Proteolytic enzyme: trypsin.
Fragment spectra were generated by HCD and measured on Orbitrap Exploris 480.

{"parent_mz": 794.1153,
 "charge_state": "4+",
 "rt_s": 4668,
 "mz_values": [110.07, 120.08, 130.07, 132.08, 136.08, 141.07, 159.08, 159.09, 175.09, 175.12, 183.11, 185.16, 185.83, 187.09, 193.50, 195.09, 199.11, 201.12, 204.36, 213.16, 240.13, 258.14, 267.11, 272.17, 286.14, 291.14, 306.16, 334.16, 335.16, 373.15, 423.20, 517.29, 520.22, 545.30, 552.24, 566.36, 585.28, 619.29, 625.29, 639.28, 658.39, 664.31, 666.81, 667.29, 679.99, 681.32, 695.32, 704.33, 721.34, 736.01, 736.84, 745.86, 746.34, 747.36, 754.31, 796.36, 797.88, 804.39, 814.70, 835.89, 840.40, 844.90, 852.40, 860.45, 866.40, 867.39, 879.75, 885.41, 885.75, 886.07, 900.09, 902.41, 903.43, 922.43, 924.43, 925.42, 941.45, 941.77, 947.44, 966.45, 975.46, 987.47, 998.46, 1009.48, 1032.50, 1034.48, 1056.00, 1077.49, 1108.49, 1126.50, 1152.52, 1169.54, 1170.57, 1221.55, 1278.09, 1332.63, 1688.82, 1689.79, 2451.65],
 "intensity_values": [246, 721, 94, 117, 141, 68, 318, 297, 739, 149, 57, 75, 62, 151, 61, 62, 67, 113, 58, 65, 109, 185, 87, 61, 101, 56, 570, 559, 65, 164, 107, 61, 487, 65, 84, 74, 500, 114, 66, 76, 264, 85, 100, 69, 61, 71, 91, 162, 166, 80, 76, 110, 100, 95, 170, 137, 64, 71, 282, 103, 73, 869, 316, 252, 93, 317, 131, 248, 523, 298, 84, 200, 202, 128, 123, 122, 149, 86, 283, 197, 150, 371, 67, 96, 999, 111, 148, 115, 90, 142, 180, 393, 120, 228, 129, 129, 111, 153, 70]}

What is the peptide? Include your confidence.
FWE[+57.0215]VISDEHGIDPTGTYHGDSDLQLER [fairly high]

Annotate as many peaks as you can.
| m/z | ion |
|---|---|
| 1032.50 | y9 |
| 844.90 | y15^2+ |
| 120.08 | immonium F |
| 306.16 | a2 |
| 334.16 | b2 |
| 885.75 | y24^3+ 13C |
| 585.28 | y10^2+ |
| 520.22 | b3 |
| 1169.54 | y10 |
| 987.47 | y18^2+ |
| 159.08 | int(TG) |
| 852.40 | y23^3+ |
| 159.09 | immonium W |
| 947.44 | y25^3+ |
| 814.70 | y22^3+ |
| 658.39 | y5 |
| 860.45 | y7 |
| 885.41 | y24^3+ |
| 110.07 | immonium H |
| 1221.55 | y22^2+ |
| 902.41 | y16^2+ |
| 258.14 | int(E[+57.0215]V-CO) |
| 1152.52 | y10-NH3 |
| 373.15 | int(WE[+57.0215]) |
| 704.33 | y19^3+ |
| 975.46 | y8 |
| 175.12 | y1 |
| 1056.00 | y19^2+ |
| 136.08 | immonium Y |
| 796.36 | y14^2+ |
| 1332.63 | y11 |
| 1278.09 | y23^2+ |
| 619.29 | b4 |
| 201.12 | int(IS) |
| 1688.82 | y15 |
| 745.86 | y13^2+ |
| 423.20 | int(HGID) |
| 835.89 | y15-H2O^2+ |
| 286.14 | int(E[+57.0215]V) |
| 666.81 | y11^2+ |
| 1009.48 | y26^3+ |
| 747.36 | y20^3+ |
| 267.11 | int(EH) |
| 664.31 | y24^4+ |
| 736.84 | y13-H2O^2+ |
| 185.16 | int(VI-CO) |
| 141.07 | int(TG-H2O) |
| 199.11 | int(PT) |
| 545.30 | y4 |
| 213.16 | int(VI) |
| 195.09 | int(HG) |
| 183.11 | int(IS-H2O) |